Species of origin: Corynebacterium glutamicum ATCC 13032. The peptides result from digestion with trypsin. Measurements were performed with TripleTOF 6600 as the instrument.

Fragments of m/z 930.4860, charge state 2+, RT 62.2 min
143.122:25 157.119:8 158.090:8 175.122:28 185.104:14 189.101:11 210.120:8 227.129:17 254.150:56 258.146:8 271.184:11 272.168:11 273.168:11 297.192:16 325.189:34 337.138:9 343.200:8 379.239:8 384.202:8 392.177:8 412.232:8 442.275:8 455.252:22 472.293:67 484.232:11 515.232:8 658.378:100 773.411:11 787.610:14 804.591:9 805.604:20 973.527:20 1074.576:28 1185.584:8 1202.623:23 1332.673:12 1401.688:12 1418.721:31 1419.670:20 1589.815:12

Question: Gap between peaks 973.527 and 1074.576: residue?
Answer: The difference is 101.049, which corresponds to threonine (T), residue mass 101.048.

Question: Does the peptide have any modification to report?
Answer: The answer is no.

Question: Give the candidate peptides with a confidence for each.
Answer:
1. GLTAVSEQTSIDSVPSIR [firm, 99%]

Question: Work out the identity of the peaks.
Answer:
y1-NH3	158.090
y1	175.122
b3-H2O	254.150
int(AVS)	258.146
b4-H2O	325.189
b4	343.200
y4-NH3	455.252
y4	472.293
y6	658.378
y7	773.411
y9	973.527
y10	1074.576
b12-NH3	1185.584
y11	1202.623
y13-NH3	1401.688
y13	1418.721

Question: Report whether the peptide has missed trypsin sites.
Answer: No.